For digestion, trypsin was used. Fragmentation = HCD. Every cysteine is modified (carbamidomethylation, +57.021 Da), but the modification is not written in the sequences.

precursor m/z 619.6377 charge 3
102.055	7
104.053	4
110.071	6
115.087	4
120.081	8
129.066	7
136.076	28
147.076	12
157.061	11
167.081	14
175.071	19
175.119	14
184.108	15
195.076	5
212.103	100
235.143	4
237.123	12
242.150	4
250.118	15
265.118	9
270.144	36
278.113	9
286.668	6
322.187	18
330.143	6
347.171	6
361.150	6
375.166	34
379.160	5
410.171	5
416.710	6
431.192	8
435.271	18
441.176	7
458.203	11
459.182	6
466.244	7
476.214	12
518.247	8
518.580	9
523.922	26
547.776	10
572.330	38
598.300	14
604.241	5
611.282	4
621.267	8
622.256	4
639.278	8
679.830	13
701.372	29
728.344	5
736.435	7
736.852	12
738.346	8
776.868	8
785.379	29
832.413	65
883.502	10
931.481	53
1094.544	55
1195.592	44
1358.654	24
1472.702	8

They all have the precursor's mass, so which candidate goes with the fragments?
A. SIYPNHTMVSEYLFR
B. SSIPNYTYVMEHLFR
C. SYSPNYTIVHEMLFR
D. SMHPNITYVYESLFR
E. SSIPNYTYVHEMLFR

B; SSIPNYTYVMEHLFR.

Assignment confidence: near certain, 99%
What each peak is:
mz,ion
102.055,immonium E
104.053,immonium M
110.071,immonium H
120.081,immonium F
136.076,immonium Y
147.076,a2
157.061,b2-H2O
175.071,b2
175.119,y1
184.108,internal PN-CO
212.103,internal PN
237.123,internal YT-CO
250.118,internal NY-CO
265.118,internal YT
270.144,b3-H2O
278.113,internal NY
286.668,y4 2+
322.187,y2
361.150,internal NYT-H2O
375.166,internal PNY
379.160,internal NYT
416.710,y6 2+
435.271,y3
466.244,y7 2+
476.214,internal PNYT
523.922,y12 3+
547.776,y8 2+
572.330,y4
598.300,y9 2+
639.278,internal PNYTY
679.830,y10 2+
701.372,y5
728.344,y11-NH3 2+
736.852,y11 2+
738.346,internal PNYTYV
776.868,y12-NH3 2+
785.379,y12 2+
832.413,y6
931.481,y7
1094.544,y8
1195.592,y9
1358.654,y10
1472.702,y11